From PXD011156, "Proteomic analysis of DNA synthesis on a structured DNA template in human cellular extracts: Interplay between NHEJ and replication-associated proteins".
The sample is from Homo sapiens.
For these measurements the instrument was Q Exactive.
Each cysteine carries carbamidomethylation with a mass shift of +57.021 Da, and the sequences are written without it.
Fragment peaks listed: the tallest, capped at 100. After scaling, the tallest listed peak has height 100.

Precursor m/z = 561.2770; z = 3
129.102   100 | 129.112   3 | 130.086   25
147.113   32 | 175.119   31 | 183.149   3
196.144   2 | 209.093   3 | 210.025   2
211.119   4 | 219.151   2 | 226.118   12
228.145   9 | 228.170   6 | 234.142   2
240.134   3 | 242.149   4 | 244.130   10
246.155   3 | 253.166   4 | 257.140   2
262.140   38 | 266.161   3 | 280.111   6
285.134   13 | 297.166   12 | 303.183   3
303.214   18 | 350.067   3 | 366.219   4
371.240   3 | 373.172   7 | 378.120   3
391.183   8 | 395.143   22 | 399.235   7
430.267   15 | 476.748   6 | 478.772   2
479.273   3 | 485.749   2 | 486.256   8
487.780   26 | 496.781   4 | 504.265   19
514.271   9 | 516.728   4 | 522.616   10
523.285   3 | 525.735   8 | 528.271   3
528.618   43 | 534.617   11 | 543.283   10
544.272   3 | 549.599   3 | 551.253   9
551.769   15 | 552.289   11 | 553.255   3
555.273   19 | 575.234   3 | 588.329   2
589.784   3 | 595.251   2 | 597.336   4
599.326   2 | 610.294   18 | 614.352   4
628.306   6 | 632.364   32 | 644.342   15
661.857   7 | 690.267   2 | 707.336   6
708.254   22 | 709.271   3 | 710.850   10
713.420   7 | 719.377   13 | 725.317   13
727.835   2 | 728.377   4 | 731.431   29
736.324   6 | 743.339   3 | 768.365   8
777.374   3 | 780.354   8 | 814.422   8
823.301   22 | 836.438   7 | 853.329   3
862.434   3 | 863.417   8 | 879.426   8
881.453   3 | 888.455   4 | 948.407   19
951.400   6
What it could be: {"ARS[+79.9663]PTDDKVKIEDK": "99%"}
Mods: phosphorylation on S3
Mass error: +0.5 ppm
Matched intensity: 64%
Bond coverage: 10 of 13
Protein's organism: Homo sapiens
Fragment annotation:
  147.11 y1
  262.14 y2
  391.18 y3
  504.27 y4
  632.36 y5
  731.43 y6
  366.22 y6++
  430.27 y7++
  487.78 y8++
  644.34 y11++
  727.84 y12++
  228.15 b2
  395.14 b3
  823.30 b7
  951.40 b8
  525.74 b9++
  589.78 b10++
  710.85 b12++
  768.37 b13++
  129.10 y1-H2O
  130.09 y1-NH3
  244.13 y2-H2O
  373.17 y3-H2O
  486.26 y4-H2O
  614.35 y5-H2O
  713.42 y6-H2O
  478.77 y8-H2O++
  479.27 y8-NH3++
  211.12 b2-NH3
  297.17 b3-H3PO4
  378.12 b3-NH3
  575.23 b5-H2O
  610.29 b6-H3PO4
  690.27 b6-H2O
  725.32 b7-H3PO4
  476.75 b9-H3PO4++
  516.73 b9-H2O++
  597.34 b11-H3PO4++
  661.86 b12-H3PO4++
  719.38 b13-H3PO4++
  528.62 p-H3PO4+++
  555.27 p-H2O+++
  228.17 internal KV
  129.11 imm R